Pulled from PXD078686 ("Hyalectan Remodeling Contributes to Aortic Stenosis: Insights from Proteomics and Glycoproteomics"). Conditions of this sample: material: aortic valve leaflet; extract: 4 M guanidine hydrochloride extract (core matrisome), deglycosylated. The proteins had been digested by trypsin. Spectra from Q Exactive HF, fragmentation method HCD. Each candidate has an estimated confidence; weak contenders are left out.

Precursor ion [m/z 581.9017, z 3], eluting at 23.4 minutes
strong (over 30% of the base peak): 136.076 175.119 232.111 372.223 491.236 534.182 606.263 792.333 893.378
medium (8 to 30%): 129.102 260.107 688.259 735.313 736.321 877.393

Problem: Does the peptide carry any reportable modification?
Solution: Yes, namely carbamidomethylation on C1, carbamidomethylation on C3 and carbamidomethylation on C12.

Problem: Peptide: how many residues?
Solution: Residues: 15.

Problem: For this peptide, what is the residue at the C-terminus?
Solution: Arginine, i.e. R.

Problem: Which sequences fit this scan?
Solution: C[Carbamidomethyl]VC[Carbamidomethyl]NPGYTGEDC[Carbamidomethyl]GVR, 0.99

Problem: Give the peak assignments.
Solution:
mz,ion
136.076,imm(Y)
175.119,y1
232.111,a2
260.107,b2
491.236,y4
534.182,b4
606.263,y5
688.259,b6
735.313,y6
792.333,y7
893.378,y8

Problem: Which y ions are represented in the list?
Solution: y1, y4, y5, y6, y7 and y8.